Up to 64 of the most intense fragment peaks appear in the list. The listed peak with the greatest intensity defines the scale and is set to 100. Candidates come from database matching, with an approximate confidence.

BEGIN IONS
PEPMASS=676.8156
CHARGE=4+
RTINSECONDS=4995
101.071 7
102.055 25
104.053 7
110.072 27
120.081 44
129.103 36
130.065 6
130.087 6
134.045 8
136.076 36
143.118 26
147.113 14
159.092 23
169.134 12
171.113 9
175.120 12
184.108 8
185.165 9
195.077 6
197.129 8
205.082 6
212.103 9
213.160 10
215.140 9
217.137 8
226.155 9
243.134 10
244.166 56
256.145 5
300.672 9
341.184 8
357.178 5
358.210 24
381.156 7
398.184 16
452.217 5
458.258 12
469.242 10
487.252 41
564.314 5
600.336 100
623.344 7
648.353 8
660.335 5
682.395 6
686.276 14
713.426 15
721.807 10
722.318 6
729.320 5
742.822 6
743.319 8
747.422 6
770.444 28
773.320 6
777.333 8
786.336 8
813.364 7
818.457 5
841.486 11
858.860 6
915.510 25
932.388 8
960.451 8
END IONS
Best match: NPWSMDENLM[Oxidation]HISYEAGILENPK
ID confidence: uncertain, 50%
Other contenders: NPWSM[Oxidation]DENLMHISYEAGILENPK [uncertain, 45%]
The fragments leave the site open.
Organism: Homo sapiens
Explained peaks (top candidate):
147.113 → y1
244.166 → y2
358.210 → y3
487.252 → y4
600.336 → y5
300.672 → y5²⁺
713.426 → y6
770.444 → y7
841.486 → y8
212.103 → b2
398.184 → b3
686.276 → b11²⁺
742.822 → b12²⁺
786.336 → b13²⁺
932.388 → b15²⁺
129.103 → y1-H2O
130.087 → y1-NH3
226.155 → y2-H2O
341.184 → y3-NH3
469.242 → y4-H2O
195.077 → b2-NH3
381.156 → b3-NH3
777.333 → b13-H2O²⁺
858.860 → b14-H2O²⁺
184.108 → a2
143.118 → int GI-CO
171.113 → int GI
215.140 → int LE-CO
243.134 → int LE
357.178 → int ENL
102.055 → immonium E
104.053 → immonium M
110.072 → immonium H
136.076 → immonium Y
159.092 → immonium W
743.319 → b12²⁺ isotope

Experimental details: Sampled organism(s): Homo sapiens. Sample conditions: material: liver tissue; method: LC-MS/MS, Q Exactive HF. Proteolytic enzyme: trypsin. Frag. method: HCD.